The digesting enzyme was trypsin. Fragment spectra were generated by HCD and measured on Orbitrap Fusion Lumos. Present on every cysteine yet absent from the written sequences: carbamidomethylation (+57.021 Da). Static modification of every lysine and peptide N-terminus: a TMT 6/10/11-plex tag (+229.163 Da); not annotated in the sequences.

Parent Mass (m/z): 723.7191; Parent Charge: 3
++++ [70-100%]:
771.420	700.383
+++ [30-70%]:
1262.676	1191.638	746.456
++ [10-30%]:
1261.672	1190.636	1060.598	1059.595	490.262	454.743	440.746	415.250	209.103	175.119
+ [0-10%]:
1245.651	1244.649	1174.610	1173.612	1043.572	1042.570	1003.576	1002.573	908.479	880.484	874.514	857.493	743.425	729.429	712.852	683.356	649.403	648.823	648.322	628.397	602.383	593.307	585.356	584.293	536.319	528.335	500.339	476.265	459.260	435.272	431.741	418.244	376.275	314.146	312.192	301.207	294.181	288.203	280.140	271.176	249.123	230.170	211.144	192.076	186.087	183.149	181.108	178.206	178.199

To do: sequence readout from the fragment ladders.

The precursor, m/z 723.7191 with charge state 3+, has neutral mass 2168.135 Da.

y ladder, starting at 19.018 for water plus a proton, read from the C-terminus:
y1 175.119: +156.101 = R
y2 288.203: +113.084 = L/I
y3 435.272: +147.069 = F
y4 536.319: +101.047 = T
y5 649.403: +113.084 = L/I
y6 746.456: +97.053 = P
y7 874.514: +128.058 = Q
y8 1002.573: +128.059 = Q
y9 1059.595: +57.022 = G
y10 1190.636: +131.041 = M
y11 1261.672: +71.036 = A
From the last y ion to the whole peptide (MH+): 907.47 = an unresolved gap

Start at 1.007 (a proton) and follow the b series from the N-terminus:
b1 301.207: +300.200 = A with the terminal +229.16
b2 415.250: +114.043 = N
b3 528.335: +113.085 = L/I
b4 585.356: +57.021 = G
b5 700.383: +115.027 = D
b6 771.420: +71.037 = A
b7 908.479: +137.059 = H

The peptide ANIGDAHAMGQQPITFLR is the match, with a theoretical mass of 2168.136 Da. The steps do not tell L from I, so the letters chosen there are not shown by the ladders.

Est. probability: 0.99
Interpreted peaks: y_1 +R 175.119, y_2 +L 288.203, y_3 +F 435.272, y_4 +T 536.319, y_5 +I 649.403, y_6 +P 746.456, y_7 +Q 874.514, y_8 +Q 1002.573, y_9 +G 1059.595, y_10 +M 1190.636, y_11 +A 1261.672, b_1 +A 301.207, b_2 +N 415.250, b_3 +I 528.335, b_4 +G 585.356, b_5 +D 700.383, b_6 +A 771.420, b_7 +H 908.479, b_7++ 454.743, b_8++ +A 490.262, b_10++ +MG 584.293, b_11++ +Q 648.322, y_2-NH3 271.176, y_3-NH3 418.244, y_6-NH3 729.429, y_7-NH3 857.493, y_9-NH3 1042.570, y_10-NH3 1173.612, y_11-NH3 1244.649, b_5-NH3 683.356, a_3 500.339, a_6 743.425, a_7 880.484, int(AH-CO) 181.108, int(PI-CO) 183.149, int(GQ) 186.087, int(AH) 209.103, int(PI) 211.144, int(TF) 249.123, int(AHA) 280.140, int(PIT-H2O) 294.181, int(PIT) 312.192, int(GQQ) 314.146, int(PITF) 459.260, intact tag 230.170, b_11++ M+1 648.823, y_8 M+1 1003.576, y_9-NH3 M+1 1043.572, y_9 M+1 1060.598, y_10-NH3 M+1 1174.610, y_10 M+1 1191.638, y_11-NH3 M+1 1245.651